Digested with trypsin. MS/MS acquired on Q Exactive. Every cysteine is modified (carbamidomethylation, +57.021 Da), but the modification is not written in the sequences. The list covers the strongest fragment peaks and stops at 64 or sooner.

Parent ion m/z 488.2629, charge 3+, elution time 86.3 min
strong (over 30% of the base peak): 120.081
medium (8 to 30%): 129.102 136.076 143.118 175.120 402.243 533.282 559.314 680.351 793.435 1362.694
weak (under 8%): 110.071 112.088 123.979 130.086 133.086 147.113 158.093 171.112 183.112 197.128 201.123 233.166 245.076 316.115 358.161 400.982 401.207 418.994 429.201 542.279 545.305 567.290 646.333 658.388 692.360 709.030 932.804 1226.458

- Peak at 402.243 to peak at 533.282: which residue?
  They sit 131.039 apart, and that matches methionine (M) (residue mass 131.040).

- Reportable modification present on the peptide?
  No.

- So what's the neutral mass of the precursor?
  (m/z − 1.00728) × 3 = 1461.767 Da.

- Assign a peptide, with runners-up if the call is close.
  LDEALQLFMLNR, 99%

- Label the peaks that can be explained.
  112.09 [Imm-R-17], 120.08 [Imm-F], 158.09 [y1-17], 175.12 [y1], 201.12 [a2], 245.08 [internal DE], 316.12 [internal DEA], 358.16 [b3], 402.24 [y3], 429.20 [b4], 533.28 [y4], 542.28 [b5], 680.35 [y5], 793.44 [y6]

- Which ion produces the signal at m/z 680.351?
  m/z 680.351, ion y5, the last 5 residues (FMLNR), charge 1+.

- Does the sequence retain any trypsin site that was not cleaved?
  Missed sites: 0.